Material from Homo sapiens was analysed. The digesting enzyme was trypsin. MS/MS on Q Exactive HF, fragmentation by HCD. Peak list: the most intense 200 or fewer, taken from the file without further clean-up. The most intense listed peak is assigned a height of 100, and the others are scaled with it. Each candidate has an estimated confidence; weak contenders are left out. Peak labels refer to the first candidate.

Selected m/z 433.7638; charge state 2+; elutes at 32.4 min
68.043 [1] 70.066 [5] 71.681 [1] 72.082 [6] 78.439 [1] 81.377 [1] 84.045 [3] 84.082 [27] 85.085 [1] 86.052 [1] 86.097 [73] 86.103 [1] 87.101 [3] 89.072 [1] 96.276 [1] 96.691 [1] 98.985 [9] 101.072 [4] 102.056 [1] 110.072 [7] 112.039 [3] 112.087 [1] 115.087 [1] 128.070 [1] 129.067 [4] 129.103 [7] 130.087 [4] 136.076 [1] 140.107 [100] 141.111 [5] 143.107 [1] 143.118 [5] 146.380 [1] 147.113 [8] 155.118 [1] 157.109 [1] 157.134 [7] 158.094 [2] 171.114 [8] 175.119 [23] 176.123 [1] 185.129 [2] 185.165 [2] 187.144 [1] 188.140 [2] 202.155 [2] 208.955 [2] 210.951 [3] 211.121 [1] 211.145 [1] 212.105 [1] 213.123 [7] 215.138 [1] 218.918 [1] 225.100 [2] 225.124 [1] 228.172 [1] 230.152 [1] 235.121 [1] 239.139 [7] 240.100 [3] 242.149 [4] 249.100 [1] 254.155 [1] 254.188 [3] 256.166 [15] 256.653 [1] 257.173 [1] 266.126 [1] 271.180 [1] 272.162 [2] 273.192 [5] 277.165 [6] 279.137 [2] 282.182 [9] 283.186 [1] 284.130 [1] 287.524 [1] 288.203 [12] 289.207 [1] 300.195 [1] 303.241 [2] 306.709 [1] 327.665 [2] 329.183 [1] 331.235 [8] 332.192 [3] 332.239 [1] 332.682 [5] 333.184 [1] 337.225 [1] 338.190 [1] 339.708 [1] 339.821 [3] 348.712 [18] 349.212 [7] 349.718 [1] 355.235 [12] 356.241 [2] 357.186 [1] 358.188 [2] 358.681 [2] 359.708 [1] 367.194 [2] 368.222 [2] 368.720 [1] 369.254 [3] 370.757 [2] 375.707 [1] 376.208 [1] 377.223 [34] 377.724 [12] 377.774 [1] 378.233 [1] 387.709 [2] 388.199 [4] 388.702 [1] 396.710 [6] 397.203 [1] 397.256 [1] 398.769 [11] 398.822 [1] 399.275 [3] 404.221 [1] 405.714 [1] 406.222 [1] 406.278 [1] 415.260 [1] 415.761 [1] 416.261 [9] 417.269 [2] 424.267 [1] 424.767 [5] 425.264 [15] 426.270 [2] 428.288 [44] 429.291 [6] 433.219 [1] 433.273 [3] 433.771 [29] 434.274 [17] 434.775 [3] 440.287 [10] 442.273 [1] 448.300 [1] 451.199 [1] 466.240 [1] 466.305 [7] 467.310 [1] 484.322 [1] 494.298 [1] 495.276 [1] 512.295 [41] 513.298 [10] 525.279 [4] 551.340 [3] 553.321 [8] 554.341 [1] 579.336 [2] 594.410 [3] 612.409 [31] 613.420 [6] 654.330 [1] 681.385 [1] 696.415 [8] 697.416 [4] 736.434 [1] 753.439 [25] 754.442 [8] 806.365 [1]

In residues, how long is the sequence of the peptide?
The peptide is 7 residues long.

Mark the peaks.
| m/z | ion |
|---|---|
| 86.097 | immonium L/I |
| 87.101 | immonium L/I isotope |
| 110.072 | immonium H |
| 112.087 | immonium R-NH3 |
| 143.118 | a2 |
| 157.109 | y1-H2O |
| 158.094 | y1-NH3 |
| 171.114 | b2 |
| 175.119 | y1 |
| 176.123 | y1 isotope |
| 213.123 | b4-NH3²⁺ |
| 256.653 | y4²⁺ |
| 271.180 | y2-NH3 |
| 288.203 | y2 |
| 289.207 | y2 isotope |
| 329.183 | int GK[+56.0262]S |
| 337.225 | b3-H2O |
| 339.708 | y5-H2O²⁺ |
| 348.712 | y5²⁺ |
| 349.212 | y5²⁺ isotope |
| 349.718 | y5²⁺ 2nd isotope |
| 355.235 | b3 |
| 356.241 | b3 isotope |
| 368.222 | y6-H2O²⁺ |
| 368.720 | y6-H2O²⁺ isotope |
| 377.223 | y6²⁺ |
| 377.724 | y6²⁺ isotope |
| 425.264 | y3 |
| 426.270 | y3 isotope |
| 466.240 | int GK[+56.0262]SH |
| 512.295 | y4 |
| 513.298 | y4 isotope |
| 696.415 | y5 |
| 697.416 | y5 isotope |
| 753.439 | y6 |
| 754.442 | y6 isotope |

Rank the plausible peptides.
LGK[+56.0262]SHIR, 85%; else LGK[+56.0262]SHLR, 5%
Leucine and isoleucine cannot be told apart here.

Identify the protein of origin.
ATP-dependent RNA helicase DDX1 (DDX1, Q92499), residues 459 to 465 (other genes whose proteins hold it: 1).

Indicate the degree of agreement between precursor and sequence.
By calculation the m/z is 433.7640, which means an error of -0.4 ppm.

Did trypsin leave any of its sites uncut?
None.